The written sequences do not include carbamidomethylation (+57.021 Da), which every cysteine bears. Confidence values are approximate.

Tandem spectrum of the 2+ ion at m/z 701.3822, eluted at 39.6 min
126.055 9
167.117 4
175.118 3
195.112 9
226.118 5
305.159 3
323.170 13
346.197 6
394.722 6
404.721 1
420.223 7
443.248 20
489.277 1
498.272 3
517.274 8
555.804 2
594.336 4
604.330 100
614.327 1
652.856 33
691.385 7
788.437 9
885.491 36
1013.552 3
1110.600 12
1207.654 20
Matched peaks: 175.118: y1 +R, 594.336: y5, 691.385: y6 +P, 346.197: y6^2, 788.437: y7 +P, 394.722: y7^2, 885.491: y8 +P, 443.248: y8^2, 1013.552: y9 +Q, 1110.600: y10 +P, 555.804: y10^2, 1207.654: y11 +P, 604.330: y11^2, 652.856: y12^2 +P, 195.112: b2 +PP, 517.274: b5 +PPQ, 614.327: b6 +P, 167.117: a2, 489.277: a5, 226.118: internal PQ, 323.170: internal PPQ, 420.223: internal PPPQ
Rank 1: PPPPQPPPPPPQR
P(correct): 99%
Error: -4.7 ppm
Share of listed intensity explained: 95%
Cleavages seen: 9 of 12
From protein: Multivesicular body subunit 12B (MVB12B, Q9H7P6)
Residues: 13-25
Organism: Homo sapiens
Neutral mass: 1400.750 Da
Stretches of unproven order: P9-Q12

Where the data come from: Source organism: Homo sapiens. Fragmented using HCD.